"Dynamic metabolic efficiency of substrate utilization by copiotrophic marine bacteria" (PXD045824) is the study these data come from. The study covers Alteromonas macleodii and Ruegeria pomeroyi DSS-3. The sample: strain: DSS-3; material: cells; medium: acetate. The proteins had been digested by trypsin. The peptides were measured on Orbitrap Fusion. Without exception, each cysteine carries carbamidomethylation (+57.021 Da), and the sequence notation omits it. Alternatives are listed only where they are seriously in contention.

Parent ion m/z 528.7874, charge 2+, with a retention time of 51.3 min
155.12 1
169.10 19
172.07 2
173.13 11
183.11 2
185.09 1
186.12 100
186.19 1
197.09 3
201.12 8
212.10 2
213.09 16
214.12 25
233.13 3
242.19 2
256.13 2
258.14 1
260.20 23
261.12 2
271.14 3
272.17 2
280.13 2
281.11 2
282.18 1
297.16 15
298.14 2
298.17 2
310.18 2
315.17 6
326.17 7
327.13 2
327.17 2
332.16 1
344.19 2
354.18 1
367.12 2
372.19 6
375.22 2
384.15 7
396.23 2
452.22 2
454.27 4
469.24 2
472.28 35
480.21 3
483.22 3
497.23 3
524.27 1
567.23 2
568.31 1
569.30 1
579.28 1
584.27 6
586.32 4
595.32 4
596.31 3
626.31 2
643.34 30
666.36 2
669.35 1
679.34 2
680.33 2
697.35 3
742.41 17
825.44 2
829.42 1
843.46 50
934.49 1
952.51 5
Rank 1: NVTVGNPDIK
Est. probability: 0.99
Elemental formula: C45H77N13O16 | Mass error: -0.8 ppm | Protein: ATP-dependent zinc metalloprotease FtsH (ftsH, Q5LNU8) | Organism: Ruegeria pomeroyi | Precursor neutral mass: 1055.560 Da
Identified fragments:
- 260.20: y2
- 375.22: y3
- 472.28: y4
- 586.32: y5
- 643.34: y6
- 742.41: y7
- 843.46: y8
- 214.12: b2
- 315.17: b3
- 242.19: y2-H2O
- 454.27: y4-H2O
- 568.31: y5-H2O
- 569.30: y5-NH3
- 626.31: y6-NH3
- 825.44: y8-H2O
- 197.09: b2-NH3
- 297.16: b3-H2O
- 298.14: b3-NH3
- 396.23: b4-H2O
- 186.12: a2
- 172.07: int(GN)
- 173.13: int(VT-CO)
- 183.11: int(VT-H2O)
- 185.09: int(PD-CO)
- 201.12: int(VT)
- 212.10: int(NP)
- 213.09: int(PD)
- 258.14: int(TVG)
- 271.14: int(VGN)
- 326.17: int(PDI)
- 327.13: int(NPD)
- 372.19: int(TVGN)
- 384.15: int(GNPD)